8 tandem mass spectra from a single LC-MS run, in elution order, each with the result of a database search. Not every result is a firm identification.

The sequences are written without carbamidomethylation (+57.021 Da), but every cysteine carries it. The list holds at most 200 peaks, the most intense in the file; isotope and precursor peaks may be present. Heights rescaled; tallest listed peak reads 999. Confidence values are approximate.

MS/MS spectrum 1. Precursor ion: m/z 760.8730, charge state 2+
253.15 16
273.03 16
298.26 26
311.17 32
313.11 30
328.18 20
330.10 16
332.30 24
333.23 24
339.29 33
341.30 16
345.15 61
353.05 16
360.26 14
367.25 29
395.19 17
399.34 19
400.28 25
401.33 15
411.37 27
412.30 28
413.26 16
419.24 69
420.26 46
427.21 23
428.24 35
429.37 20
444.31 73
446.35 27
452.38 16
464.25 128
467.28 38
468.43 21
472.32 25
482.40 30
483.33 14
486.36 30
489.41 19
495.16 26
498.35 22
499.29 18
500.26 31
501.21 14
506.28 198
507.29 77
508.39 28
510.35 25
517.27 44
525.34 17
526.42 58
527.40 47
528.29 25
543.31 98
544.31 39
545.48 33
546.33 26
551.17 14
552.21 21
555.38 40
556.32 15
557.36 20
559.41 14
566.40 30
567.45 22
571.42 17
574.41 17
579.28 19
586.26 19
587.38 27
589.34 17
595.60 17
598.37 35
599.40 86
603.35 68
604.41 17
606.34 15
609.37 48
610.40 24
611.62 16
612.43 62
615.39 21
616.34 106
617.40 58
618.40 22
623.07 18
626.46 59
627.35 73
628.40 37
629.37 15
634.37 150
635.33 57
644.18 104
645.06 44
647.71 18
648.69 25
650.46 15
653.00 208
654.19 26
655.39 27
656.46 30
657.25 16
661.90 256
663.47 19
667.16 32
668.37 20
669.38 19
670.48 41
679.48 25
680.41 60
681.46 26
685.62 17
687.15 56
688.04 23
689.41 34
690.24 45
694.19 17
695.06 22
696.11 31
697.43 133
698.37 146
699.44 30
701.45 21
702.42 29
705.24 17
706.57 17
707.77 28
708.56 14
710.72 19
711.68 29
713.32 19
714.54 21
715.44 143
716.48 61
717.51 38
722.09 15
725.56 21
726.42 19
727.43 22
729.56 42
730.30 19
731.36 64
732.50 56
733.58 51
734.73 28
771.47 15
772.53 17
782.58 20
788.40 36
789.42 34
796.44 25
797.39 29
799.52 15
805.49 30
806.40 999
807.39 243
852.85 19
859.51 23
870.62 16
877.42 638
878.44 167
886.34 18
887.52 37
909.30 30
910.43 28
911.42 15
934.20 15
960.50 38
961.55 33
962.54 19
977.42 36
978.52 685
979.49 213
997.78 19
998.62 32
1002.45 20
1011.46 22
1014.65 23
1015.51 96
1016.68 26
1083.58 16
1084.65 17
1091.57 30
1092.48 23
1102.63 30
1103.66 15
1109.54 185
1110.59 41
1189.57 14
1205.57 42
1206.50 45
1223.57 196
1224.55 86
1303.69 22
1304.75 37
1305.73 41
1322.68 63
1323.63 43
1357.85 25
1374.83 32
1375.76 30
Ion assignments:
mz,ion
332.30,y3+
419.24,y4+
506.28,y5+
634.37,y6+
806.40,y8+
877.42,y9+
978.52,y10+
1109.54,y11+
1223.57,y12+
1322.68,y13+
661.90,y13++
298.26,b3+
412.30,b4+
543.31,b5+
644.18,b6+
715.44,b7+
887.52,b9+
1015.51,b10+
1102.63,b11+
1303.69,b13+
731.36,y7-H2O+
788.40,y8-H2O+
960.50,y10-H2O+
1205.57,y12-H2O+
1206.50,y12-NH3+
653.00,y13-H2O++
626.46,b6-H2O+
627.35,b6-NH3+
697.43,b7-H2O+
698.37,b7-NH3+
616.34,a6+ or y6-H2O+
507.29,y5+ isotope
544.31,b5+ isotope
628.40,b6-NH3+ isotope
635.33,y6+ isotope
645.06,b6+ isotope
699.44,b7-NH3+ isotope
716.48,b7+ isotope
807.39,y8+ isotope
878.44,y9+ isotope
979.49,y10+ isotope
1016.68,b10+ isotope
1103.66,b11+ isotope
1110.59,y11+ isotope
1224.55,y12+ isotope
1323.63,y13+ isotope
Top hit: VVVNMTAGN[Deamidated]QSSNAK - probable, 90%
Modifications: deamidation on N9
Theoretical neutral mass: 1519.7301 Da
Species: Mesomycoplasma hyopneumoniae
Residues whose order the peaks leave open: G8-N9, A14-K15

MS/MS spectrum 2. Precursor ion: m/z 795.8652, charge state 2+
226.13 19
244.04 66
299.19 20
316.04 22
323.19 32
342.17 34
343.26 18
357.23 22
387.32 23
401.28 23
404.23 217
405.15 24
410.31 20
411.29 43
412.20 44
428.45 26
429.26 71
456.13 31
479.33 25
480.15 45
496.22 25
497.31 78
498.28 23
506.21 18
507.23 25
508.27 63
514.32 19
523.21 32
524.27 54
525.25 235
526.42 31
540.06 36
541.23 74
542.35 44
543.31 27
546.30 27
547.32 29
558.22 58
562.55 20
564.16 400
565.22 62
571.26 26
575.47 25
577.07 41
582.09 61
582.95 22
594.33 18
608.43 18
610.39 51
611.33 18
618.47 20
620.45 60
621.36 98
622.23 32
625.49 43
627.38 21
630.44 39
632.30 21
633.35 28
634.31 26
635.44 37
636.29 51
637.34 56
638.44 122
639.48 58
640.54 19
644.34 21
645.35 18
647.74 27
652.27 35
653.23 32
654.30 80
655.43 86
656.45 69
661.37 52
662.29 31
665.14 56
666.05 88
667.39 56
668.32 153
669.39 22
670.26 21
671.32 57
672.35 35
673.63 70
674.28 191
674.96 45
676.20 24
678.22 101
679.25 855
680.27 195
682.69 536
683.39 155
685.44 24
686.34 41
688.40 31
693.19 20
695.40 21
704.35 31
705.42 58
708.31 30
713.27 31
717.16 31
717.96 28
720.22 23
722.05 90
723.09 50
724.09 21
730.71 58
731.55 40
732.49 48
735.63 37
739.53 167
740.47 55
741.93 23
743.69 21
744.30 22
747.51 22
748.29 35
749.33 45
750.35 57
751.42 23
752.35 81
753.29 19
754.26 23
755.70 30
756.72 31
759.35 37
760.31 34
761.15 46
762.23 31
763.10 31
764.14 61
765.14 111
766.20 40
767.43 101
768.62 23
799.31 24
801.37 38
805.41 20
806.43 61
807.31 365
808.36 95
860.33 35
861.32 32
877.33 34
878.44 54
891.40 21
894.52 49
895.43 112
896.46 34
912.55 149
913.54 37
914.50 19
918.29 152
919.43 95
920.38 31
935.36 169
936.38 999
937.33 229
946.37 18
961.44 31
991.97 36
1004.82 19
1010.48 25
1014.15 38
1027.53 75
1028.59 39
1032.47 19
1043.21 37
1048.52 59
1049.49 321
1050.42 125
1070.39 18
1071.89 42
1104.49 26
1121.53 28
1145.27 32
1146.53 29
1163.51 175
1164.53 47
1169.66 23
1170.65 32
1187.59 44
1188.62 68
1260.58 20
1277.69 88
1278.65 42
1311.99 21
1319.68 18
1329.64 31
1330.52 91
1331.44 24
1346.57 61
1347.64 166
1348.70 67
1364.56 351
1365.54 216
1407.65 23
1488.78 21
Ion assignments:
mz,ion
404.23,y3+
564.16,y4+
679.25,y5+
807.31,y6+
936.38,y7+
1049.49,y8+
1163.51,y9+
1277.69,y10+
1364.56,y11+
682.69,y11++
739.53,y12++
655.43,b6+
912.55,b8+
1027.53,b9+
1187.59,b10+
1347.64,b11+
918.29,y7-H2O+
1146.53,y9-NH3+
1346.57,y11-H2O+
410.31,b4-H2O+
411.29,b4-NH3+
524.27,b5-H2O+
525.25,b5-NH3+
637.34,b6-H2O+
638.44,b6-NH3+
767.43,b7-NH3+
894.52,b8-H2O+
895.43,b8-NH3+
1010.48,b9-NH3+
1330.52,b11-NH3+
405.15,y3+ isotope
526.42,b5-NH3+ isotope
565.22,y4+ isotope
680.27,y5+ isotope
768.62,b7-NH3+ isotope
808.36,y6+ isotope
896.46,b8-NH3+ isotope
913.54,b8+ isotope
919.43,y7-H2O+ isotope
937.33,y7+ isotope
1028.59,b9+ isotope
1050.42,y8+ isotope
1164.53,y9+ isotope
1278.65,y10+ isotope
1331.44,b11-NH3+ isotope
1348.70,b11+ isotope
1365.54,y11+ isotope
Top hit: IISNNLEQN[Deamidated]CCPK - confident, 98%
Modifications: deamidation on N9
Theoretical neutral mass: 1589.7178 Da
Species: Mesomycoplasma hyopneumoniae
Residues whose order the peaks leave open: P12-K13

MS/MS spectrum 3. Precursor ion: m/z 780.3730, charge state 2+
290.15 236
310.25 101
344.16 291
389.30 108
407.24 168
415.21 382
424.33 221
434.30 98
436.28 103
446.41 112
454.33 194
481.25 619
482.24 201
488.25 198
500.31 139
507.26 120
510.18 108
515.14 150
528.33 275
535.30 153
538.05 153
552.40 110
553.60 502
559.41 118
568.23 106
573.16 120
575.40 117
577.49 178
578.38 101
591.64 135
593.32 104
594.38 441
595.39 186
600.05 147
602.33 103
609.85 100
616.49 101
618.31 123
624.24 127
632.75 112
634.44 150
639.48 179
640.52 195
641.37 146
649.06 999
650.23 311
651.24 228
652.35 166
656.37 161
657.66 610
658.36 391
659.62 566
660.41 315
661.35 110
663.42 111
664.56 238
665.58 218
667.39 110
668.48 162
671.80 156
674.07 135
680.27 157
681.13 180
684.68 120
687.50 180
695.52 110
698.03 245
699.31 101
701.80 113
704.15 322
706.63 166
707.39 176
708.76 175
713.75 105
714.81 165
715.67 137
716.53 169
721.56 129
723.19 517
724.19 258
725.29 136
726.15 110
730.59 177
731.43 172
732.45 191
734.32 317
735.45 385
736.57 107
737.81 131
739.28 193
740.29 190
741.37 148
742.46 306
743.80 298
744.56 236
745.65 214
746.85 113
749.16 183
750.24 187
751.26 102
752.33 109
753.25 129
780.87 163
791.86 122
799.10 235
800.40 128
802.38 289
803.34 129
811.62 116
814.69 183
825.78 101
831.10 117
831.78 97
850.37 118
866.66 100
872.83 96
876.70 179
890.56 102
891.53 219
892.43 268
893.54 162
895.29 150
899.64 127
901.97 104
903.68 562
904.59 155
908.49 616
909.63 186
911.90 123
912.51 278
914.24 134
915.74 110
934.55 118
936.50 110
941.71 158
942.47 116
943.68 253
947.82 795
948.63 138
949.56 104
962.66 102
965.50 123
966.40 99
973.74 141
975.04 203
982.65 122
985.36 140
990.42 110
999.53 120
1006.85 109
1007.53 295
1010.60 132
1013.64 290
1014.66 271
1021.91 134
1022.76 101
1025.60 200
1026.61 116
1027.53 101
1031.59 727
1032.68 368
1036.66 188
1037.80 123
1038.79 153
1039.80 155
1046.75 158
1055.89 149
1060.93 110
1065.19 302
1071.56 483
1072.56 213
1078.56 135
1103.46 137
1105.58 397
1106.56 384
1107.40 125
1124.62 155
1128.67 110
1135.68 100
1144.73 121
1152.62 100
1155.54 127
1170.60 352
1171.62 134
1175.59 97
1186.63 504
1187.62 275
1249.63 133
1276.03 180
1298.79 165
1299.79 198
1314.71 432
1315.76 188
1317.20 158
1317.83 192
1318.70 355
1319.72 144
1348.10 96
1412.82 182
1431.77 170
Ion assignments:
mz,ion
310.25,y2+
424.33,y3+
481.25,y4+
594.38,y5+
908.49,y8+
1071.56,y9+
1186.63,y10+
1314.71,y11+
488.25,b4+
965.50,b8+
1078.56,b9+
1249.63,b11+
407.24,y3-NH3+
482.24,y4+ isotope
595.39,y5+ isotope
909.63,y8+ isotope
1072.56,y9+ isotope
1187.62,y10+ isotope
1315.76,y11+ isotope
Top hit: IMQDYQGELGNYK as its M+1 isotope - probable, 90%
Modifications: none
Theoretical neutral mass: 1557.7133 Da
Species: Mesomycoplasma hyopneumoniae
Residues whose order the peaks leave open: I1-M2, Q6-E8, Y12-K13

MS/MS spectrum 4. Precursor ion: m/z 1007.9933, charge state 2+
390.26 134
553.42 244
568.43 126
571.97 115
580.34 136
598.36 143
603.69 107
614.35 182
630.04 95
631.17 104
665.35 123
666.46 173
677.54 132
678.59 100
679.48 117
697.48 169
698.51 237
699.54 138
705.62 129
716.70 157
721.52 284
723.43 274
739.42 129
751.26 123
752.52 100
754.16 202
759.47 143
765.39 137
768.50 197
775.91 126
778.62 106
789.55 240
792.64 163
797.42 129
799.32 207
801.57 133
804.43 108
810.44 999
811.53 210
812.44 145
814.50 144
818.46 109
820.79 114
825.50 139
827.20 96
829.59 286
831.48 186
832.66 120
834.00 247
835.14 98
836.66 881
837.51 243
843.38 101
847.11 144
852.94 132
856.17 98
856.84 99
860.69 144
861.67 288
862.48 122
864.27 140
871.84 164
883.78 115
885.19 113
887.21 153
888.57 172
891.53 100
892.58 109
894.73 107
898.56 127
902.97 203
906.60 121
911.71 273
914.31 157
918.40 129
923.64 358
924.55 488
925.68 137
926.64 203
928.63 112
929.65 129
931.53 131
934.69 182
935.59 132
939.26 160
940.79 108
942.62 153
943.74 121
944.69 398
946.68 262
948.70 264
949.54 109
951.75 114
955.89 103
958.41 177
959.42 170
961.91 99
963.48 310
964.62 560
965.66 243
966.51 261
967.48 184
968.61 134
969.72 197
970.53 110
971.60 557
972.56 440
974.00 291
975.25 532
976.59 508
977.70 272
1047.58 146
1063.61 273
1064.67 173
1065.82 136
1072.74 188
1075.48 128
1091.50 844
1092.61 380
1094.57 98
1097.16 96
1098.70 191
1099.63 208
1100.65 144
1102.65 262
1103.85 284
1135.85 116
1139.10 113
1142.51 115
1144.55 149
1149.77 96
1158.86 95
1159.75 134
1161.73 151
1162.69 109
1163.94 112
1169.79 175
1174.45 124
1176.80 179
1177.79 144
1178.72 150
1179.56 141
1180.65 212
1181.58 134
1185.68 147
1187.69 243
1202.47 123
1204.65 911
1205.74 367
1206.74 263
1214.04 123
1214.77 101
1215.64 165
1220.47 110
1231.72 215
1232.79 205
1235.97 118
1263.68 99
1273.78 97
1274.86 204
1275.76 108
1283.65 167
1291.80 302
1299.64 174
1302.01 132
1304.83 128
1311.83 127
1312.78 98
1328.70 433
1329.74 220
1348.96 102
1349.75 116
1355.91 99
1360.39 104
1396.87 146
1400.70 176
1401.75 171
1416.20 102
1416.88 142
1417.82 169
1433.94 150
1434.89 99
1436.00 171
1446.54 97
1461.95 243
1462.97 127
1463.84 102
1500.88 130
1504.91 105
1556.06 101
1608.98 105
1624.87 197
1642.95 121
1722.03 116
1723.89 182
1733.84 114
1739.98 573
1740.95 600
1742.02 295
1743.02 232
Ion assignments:
mz,ion
390.26,y3+
553.42,y4+
666.46,y5+
723.43,y6+
810.44,y7+
923.64,y8+
1185.68,y10+
1400.70,y12+
836.66,y14++
614.35,b5+
829.59,b7+
1091.50,b9+
1204.65,b10+
1291.80,b11+
1461.95,b13+
1624.87,b14+
1739.98,b15+
697.48,b6-H2O+
698.51,b6-NH3+
1273.78,b11-H2O+
801.57,a7+
699.54,b6-NH3+ isotope
1092.61,b9+ isotope
1205.74,b10+ isotope
1401.75,y12+ isotope
1462.97,b13+ isotope
1740.95,b15+ isotope
Top hit: NLDRDTNYVISGLYDQK as its M+1 isotope - probable, 90%
Modifications: none
Theoretical neutral mass: 2012.9803 Da
Species: Mesomycoplasma hyopneumoniae
Residues whose order the peaks leave open: N1-D3, R4-D5, T6-N7, Y8-V9, Q16-K17

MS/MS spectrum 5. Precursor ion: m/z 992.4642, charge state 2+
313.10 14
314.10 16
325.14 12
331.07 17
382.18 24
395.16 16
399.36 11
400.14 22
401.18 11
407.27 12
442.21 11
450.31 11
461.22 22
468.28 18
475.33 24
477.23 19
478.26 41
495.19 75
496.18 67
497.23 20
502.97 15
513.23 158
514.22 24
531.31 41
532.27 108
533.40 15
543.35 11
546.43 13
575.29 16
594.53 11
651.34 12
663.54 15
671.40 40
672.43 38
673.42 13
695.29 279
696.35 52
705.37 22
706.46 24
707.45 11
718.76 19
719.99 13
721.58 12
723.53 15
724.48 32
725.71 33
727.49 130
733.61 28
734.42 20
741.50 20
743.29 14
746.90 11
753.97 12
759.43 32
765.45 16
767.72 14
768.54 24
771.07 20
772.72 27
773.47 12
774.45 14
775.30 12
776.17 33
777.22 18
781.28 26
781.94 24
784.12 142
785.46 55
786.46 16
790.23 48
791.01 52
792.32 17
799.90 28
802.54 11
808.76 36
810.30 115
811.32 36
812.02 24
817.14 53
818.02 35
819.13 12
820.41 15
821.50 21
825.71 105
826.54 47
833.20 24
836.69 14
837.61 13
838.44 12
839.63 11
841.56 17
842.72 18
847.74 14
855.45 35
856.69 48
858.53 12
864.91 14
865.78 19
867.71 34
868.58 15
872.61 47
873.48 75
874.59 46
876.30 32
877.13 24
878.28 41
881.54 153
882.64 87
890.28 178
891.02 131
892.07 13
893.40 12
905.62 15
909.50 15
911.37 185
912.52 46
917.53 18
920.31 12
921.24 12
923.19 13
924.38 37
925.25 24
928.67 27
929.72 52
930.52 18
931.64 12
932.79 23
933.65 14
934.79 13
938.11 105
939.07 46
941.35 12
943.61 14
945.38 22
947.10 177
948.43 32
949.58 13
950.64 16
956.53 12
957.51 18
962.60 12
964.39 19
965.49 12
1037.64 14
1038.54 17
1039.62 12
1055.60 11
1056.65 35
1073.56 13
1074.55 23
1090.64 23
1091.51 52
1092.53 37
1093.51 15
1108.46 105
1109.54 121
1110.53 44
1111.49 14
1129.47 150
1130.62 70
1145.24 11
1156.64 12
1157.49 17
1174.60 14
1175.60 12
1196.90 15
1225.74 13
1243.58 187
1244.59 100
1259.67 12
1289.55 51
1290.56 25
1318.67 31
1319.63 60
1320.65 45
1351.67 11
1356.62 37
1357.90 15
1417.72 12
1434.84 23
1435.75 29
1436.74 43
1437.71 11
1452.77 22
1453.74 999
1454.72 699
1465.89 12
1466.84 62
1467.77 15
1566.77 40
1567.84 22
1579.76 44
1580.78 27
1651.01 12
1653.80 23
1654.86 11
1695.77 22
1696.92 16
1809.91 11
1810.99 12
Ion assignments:
mz,ion
475.33,y3+
532.27,y4+
695.29,y5+
810.30,y6+
911.37,y7+
1129.47,y9+
1243.58,y10+
1356.62,y11+
1453.74,y12+
727.49,y12++
1566.77,y13+
784.12,y13++
1653.80,y14+
531.31,b5+
741.50,b7+
855.45,b8+
1289.55,b12+
1452.77,b13+
1695.77,b15+
400.14,b4-H2O+
513.23,b5-H2O+
533.40,y4+ isotope
696.35,y5+ isotope
811.32,y6+ isotope
912.52,y7+ isotope
1130.62,y9+ isotope
1244.59,y10+ isotope
1290.56,b12+ isotope
1454.72,y12+ isotope
1567.84,y13+ isotope
1654.86,y14+ isotope
1696.92,b15+ isotope
Top hit: NN[Deamidated]TSLPINFATDYGWNR - possible, 55%; or N[Deamidated]NTSLPINFATDYGWNR - possible, 45%
Positional isomers that this scan does not fully resolve.
Species: Mesomycoplasma hyopneumoniae

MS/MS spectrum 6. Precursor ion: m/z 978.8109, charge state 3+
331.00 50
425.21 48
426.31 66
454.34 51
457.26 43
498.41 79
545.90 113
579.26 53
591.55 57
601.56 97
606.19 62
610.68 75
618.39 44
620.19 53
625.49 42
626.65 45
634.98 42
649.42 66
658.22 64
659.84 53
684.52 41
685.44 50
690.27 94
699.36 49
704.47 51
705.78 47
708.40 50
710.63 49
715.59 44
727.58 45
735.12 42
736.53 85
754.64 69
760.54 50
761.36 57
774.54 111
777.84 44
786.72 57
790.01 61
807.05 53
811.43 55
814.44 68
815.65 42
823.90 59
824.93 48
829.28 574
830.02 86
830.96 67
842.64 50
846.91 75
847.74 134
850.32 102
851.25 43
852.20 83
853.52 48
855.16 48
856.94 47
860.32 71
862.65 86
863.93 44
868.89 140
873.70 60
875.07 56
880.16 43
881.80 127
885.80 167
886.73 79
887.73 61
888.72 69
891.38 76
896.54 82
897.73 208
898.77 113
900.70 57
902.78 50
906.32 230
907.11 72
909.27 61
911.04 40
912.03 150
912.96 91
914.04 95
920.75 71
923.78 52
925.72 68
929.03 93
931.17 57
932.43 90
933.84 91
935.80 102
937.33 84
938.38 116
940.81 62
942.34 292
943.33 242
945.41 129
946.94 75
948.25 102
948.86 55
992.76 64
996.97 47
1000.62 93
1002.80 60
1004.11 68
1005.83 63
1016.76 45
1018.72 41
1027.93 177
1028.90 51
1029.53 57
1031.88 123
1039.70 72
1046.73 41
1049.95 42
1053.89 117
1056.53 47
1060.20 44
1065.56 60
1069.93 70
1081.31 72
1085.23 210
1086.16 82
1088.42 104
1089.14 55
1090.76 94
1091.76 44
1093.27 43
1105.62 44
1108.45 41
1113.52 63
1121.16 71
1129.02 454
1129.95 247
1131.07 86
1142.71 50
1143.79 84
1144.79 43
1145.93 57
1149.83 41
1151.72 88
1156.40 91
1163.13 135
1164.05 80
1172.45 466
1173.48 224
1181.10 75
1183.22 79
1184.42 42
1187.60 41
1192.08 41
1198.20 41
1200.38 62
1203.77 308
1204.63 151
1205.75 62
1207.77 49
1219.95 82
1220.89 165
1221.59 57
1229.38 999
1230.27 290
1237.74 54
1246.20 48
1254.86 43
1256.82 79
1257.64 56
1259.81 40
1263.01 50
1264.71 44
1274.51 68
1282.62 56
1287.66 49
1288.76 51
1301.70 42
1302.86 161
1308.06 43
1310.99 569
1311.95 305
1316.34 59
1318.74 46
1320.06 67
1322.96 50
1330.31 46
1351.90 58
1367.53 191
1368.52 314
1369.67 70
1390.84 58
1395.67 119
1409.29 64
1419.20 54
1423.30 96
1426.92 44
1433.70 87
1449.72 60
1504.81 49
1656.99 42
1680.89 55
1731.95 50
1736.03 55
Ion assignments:
mz,ion
1090.76,y11+
545.90,y11++
1318.74,y13+
847.74,y16++
1027.93,y19++
1129.02,y21++
1172.45,y22++
1229.38,y23++
1310.99,y24++
1367.53,y25++
914.04,b16-H2O++
1091.76,y11+ isotope
Top hit: VTLYNSSDFITN[Deamidated]LFVEPEGSDRGSGTK - possible, 40%; or VTLYNSSDFITNLFVEPEGSDRGSGTK as its M+1 isotope - unlikely, 35%; or VTLYN[Deamidated]SSDFITNLFVEPEGSDRGSGTK - unlikely, 10%
The 1 Da shift has two readings: isotope or deamidation.
Species: Mesomycoplasma hyopneumoniae

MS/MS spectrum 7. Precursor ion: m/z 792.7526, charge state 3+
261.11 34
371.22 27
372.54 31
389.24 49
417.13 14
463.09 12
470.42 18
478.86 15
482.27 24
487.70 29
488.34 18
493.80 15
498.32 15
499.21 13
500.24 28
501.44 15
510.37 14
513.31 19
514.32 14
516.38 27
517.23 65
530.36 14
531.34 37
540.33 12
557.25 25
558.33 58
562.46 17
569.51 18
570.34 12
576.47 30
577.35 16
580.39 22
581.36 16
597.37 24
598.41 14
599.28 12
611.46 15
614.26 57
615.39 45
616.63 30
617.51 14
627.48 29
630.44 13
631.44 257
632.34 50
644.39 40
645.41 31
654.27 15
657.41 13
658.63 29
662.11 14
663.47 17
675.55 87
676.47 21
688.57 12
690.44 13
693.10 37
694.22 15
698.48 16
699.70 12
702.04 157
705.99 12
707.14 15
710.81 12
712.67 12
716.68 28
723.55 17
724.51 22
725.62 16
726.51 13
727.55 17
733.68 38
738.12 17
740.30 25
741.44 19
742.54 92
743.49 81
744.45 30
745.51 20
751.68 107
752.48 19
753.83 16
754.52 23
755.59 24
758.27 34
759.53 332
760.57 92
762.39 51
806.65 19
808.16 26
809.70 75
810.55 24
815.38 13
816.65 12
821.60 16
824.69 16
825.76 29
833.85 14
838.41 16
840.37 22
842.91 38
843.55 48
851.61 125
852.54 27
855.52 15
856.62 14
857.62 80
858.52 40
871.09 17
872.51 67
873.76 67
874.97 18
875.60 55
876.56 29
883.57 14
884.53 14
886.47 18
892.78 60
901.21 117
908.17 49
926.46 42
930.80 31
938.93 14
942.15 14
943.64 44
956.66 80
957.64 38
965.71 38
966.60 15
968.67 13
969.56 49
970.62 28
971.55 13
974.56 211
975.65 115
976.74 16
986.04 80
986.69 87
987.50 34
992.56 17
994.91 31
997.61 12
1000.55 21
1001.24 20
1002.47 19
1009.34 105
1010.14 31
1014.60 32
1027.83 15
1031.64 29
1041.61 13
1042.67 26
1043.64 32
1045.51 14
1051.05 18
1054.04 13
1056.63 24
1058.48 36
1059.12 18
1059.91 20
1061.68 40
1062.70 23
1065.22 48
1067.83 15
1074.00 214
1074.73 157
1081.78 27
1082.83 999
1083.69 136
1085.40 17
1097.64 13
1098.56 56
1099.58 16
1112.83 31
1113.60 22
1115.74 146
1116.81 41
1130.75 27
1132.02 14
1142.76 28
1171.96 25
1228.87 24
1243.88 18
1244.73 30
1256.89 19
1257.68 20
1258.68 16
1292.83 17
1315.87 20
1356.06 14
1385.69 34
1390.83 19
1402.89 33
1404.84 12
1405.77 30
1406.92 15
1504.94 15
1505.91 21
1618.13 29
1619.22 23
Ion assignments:
mz,ion
389.24,y3+
631.44,y5+
759.53,y6+
872.51,y7+
986.69,y8+
1228.87,y10+
1402.89,y12+
702.04,y12++
751.68,y13++
808.16,y14++
851.61,y15++
901.21,y16++
965.71,y17++
1009.34,y18++
1082.83,y19++
576.47,b5+
675.55,b6+
762.39,b7+
875.60,b8+
974.56,b9+
1061.68,b10+
1618.13,b15+
857.62,b8-H2O+
742.54,y6-NH3+ or y13-H2O++
1074.00,y19-H2O++ or y19-NH3++
1115.74,y9+ or b20++
632.34,y5+ isotope
676.47,b6+ isotope
760.57,y6+ isotope
858.52,b8-H2O+ isotope
876.56,b8+ isotope
975.65,b9+ isotope
987.50,y8+ isotope
1062.70,b10+ isotope
1619.22,b15+ isotope
Top hit: VIFSEVSLVSSLENIQNQQNK - confident, 99%
Modifications: none
Theoretical neutral mass: 2375.2333 Da
Species: Mesomycoplasma hyopneumoniae
Residues whose order the peaks leave open: V1-I2, L12-E13, N17-Q18, Q19-K21

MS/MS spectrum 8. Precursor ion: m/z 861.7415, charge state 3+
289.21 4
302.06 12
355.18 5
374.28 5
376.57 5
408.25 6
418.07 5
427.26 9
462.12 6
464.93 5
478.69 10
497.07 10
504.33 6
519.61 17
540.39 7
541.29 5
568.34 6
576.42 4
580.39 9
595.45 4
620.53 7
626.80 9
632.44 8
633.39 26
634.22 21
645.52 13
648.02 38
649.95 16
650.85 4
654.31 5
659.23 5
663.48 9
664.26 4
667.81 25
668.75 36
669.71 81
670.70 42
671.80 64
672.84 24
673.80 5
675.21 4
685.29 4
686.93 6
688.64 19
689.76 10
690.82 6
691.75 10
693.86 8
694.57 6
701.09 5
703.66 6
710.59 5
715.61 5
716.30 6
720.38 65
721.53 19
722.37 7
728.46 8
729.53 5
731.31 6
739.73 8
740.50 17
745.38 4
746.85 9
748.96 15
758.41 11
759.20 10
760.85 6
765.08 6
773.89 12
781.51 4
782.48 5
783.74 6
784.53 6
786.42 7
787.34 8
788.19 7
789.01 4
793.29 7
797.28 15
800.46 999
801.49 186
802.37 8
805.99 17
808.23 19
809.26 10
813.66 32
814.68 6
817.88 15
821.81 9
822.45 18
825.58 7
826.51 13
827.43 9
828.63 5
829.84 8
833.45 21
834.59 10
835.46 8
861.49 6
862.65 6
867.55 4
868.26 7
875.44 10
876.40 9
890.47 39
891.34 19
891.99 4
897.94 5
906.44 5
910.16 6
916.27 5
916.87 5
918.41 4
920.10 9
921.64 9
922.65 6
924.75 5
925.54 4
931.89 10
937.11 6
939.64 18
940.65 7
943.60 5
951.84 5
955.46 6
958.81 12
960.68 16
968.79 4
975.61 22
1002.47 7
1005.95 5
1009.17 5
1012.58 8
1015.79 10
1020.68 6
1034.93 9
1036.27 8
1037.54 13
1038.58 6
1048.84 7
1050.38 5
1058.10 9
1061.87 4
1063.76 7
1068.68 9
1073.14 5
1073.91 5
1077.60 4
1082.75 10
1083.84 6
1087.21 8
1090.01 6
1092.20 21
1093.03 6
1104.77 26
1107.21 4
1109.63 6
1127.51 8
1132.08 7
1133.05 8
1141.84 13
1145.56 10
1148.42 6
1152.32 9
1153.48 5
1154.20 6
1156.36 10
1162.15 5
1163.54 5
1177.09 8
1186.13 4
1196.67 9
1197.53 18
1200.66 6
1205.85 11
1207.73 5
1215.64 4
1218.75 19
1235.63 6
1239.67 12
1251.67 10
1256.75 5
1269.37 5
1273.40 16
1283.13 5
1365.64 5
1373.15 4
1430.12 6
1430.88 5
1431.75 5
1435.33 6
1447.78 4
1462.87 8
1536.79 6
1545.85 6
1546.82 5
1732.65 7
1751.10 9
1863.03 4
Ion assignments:
mz,ion
633.39,y6+
720.38,y7+
833.45,y8+
890.47,y9+
975.61,b17++
669.71,b18+++
1104.77,b20++
813.66,y15-H2O++
721.53,y7+ isotope
834.59,y8+ isotope
891.34,y9+ isotope
Top hit: TAEVFDYLEQFSDFGLSGNSDLK as its M+1 isotope - probable, 90%
Modifications: none
Theoretical neutral mass: 2581.1860 Da
Species: Mesomycoplasma hyopneumoniae
Residues whose order the peaks leave open: T1-F14, N19-S20, D21-K23

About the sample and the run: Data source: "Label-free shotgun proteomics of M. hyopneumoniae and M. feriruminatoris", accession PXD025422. Species in the dataset: Mesomycoplasma hyopneumoniae 232 and Mycoplasma feriruminatoris. Protease used: trypsin. The measurements used LTQ Orbitrap Velos as the mass spectrometer and CID for fragmentation. Fragment m/z values are accurate only to about 0.5.